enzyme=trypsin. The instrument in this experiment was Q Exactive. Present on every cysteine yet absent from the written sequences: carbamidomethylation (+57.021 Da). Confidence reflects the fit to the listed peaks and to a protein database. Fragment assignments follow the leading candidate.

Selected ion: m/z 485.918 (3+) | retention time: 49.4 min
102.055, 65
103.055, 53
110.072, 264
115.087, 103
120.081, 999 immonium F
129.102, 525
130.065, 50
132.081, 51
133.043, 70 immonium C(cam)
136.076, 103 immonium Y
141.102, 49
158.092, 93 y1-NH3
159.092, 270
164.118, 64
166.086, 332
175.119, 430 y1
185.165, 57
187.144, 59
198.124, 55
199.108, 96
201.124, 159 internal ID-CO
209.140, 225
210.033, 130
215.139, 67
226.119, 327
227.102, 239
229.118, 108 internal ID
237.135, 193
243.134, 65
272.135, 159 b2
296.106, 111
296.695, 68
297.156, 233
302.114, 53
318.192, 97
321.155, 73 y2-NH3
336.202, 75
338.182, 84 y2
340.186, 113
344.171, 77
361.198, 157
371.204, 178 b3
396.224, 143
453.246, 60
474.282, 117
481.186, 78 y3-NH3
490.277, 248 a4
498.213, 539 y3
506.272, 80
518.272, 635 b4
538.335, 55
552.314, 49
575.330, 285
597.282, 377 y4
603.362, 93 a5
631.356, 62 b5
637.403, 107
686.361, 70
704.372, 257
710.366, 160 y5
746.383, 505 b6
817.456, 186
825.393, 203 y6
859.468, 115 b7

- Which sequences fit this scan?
  * RDVFIDLVCYR | 99%
Probably co-isolated: IKPQAVIETLWR, 3+, precursor 485.29. Ions: y2 361.198 | y3 474.282 | b5 538.335 | y4 575.330 | b6 637.403 | y5 704.372 | y6 817.456